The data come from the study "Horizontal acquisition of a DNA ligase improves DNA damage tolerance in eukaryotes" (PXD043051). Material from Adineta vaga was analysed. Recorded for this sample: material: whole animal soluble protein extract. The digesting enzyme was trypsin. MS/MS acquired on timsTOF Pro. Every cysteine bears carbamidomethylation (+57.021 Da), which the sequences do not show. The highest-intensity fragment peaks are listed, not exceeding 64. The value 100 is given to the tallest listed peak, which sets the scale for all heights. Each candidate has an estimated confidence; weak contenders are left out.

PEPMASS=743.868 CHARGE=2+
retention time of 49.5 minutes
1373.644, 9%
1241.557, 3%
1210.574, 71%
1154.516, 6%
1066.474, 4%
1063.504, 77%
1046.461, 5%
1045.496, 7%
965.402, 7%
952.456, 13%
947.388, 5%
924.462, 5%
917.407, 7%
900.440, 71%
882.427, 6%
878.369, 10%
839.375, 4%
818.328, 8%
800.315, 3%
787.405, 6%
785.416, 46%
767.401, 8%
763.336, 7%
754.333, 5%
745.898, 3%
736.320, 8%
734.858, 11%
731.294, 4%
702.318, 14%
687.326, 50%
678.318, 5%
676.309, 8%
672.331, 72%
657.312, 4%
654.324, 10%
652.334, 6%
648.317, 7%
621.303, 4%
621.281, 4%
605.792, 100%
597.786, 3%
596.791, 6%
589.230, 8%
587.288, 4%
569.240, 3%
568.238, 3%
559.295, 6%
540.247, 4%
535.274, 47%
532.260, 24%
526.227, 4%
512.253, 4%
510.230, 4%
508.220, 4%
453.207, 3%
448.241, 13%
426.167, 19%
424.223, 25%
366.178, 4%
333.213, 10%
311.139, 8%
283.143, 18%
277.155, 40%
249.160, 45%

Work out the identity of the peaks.
y3 +SVK at 333.213, y4 +D at 448.241, y5 +S at 535.274, y6 +H at 672.331, y7 +L at 785.416, y8 +D at 900.440, y9 +Y at 1063.504, y9++ at 532.260, y10 +F at 1210.574, y10++ at 605.792, y11 +Y at 1373.644, y11++ at 687.326, b2 +LY at 277.155, b3 +F at 424.223, b4 +Y at 587.288, b5 +D at 702.318, b7 +LH at 952.456, b9 +SD at 1154.516, b10 +S at 1241.557, b10++ at 621.281, y6-H2O at 654.324, y7-H2O at 767.401, y8-H2O at 882.427, y9-H2O at 1045.496, y10-H2O++ at 596.791, y11-H2O++ at 678.318, a2 at 249.160, a4 at 559.295, a7 at 924.462, parent-H2O++ at 734.858, internal YF-CO at 283.143, internal YF at 311.139, internal DLH at 366.178, internal FYD at 426.167, internal DLHS at 453.207, internal YFYD at 589.230

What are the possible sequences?
#1 LYFYDLHSDSVK: 0.99